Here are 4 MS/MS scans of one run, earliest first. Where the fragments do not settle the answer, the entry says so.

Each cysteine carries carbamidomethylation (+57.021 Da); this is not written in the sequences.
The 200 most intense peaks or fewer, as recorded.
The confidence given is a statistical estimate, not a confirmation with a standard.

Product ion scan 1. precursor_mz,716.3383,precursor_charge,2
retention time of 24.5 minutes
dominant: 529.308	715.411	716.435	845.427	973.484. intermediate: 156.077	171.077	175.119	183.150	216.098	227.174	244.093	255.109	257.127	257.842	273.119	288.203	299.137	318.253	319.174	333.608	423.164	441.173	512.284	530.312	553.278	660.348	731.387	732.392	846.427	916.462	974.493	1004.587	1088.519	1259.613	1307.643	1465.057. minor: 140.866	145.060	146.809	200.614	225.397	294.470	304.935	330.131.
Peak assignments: 175.119: y1; 319.174: y3; 529.308: y5; 660.348: y6; 731.387: y7; 845.427: y8; 916.462: y9; 973.484: y10; 1088.519: y11; 145.060: b2; 216.098: b3; 273.119: b4; 512.284: y5-NH3; 255.109: b4-H2O; 441.173: b6-H2O; 244.093: internal GAN(deam); 530.312: y5 M+1; 732.392: y7 M+1; 846.427: y8 M+1; 974.493: y10 M+1
Proposed peptide: SGAGAN(deam)GANAMPIGSR
Conf.: high, 90%
Modified residues: deamidation on N6
Calculated mass: 1430.6572 Da
Cleavages seen: 12 of 15

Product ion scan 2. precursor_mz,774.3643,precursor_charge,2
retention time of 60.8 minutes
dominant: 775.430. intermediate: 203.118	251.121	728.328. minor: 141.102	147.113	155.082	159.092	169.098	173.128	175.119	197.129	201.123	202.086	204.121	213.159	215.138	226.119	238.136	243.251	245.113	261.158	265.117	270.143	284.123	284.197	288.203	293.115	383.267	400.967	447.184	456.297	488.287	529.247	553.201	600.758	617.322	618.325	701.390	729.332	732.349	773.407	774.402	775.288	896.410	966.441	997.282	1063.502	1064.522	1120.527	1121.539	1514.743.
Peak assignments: 175.119: y1; 288.203: y2; 488.287: y4; 617.322: y5; 732.349: y6; 966.441: y8; 1063.502: y9; 1120.527: y10; 251.121: a2; 226.119: internal GPA; 447.184: internal PAYD; 618.325: y5 M+1; 1121.539: y10 M+1
Proposed peptide: FMFGPAYDEAEIR selected as M+2
Conf.: high, 90%
Modified residues: none
Calculated mass: 1544.6970 Da
Cleavages seen: 8 of 12

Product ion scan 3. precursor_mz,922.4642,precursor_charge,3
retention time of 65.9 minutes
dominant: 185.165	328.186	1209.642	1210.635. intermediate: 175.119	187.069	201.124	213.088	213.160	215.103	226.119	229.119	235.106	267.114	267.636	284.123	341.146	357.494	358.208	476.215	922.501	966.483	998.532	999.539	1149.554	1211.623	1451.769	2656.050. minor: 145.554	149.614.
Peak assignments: 175.119: y1; 998.532: y8; 1209.642: y10; 1451.769: y12; 213.160: b2; 328.186: b3; 966.483: y16-H2O++; 185.165: a2; 187.069: internal DA; 213.088: internal PD; 215.103: internal VD; 226.119: internal PQ; 235.106: internal YA; 284.123: internal PDA; 341.146: internal PDAG; 999.539: y8 M+1
Proposed peptide: LVDFPDAGYYATNKPNPQGEIWLR selected as M+1
Conf.: high, 90%
Modified residues: none
Calculated mass: 2763.3657 Da
Cleavages seen: 6 of 23

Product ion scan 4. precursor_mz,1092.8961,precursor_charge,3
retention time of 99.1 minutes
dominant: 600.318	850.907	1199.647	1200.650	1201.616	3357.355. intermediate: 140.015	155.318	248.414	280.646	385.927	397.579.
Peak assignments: 1199.647: y11; 600.318: y11++; 1201.616: y23++; 1200.650: y11 M+1
Proposed peptide: LVAGGEMSQSTYTGPGELLLAPPMLGDITSLR selected as M+2
Conf.: low, 60%

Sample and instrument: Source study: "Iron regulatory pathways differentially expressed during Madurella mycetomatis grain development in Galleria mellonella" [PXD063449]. The sample was prepared from Madurella mycetomatis. Madurella mycetomatis grain formation was studied in a Galleria mellonella larval infection model by transcriptomics. The digestion used trypsin. Acquisition details: instrument Q Exactive, fragmentation HCD.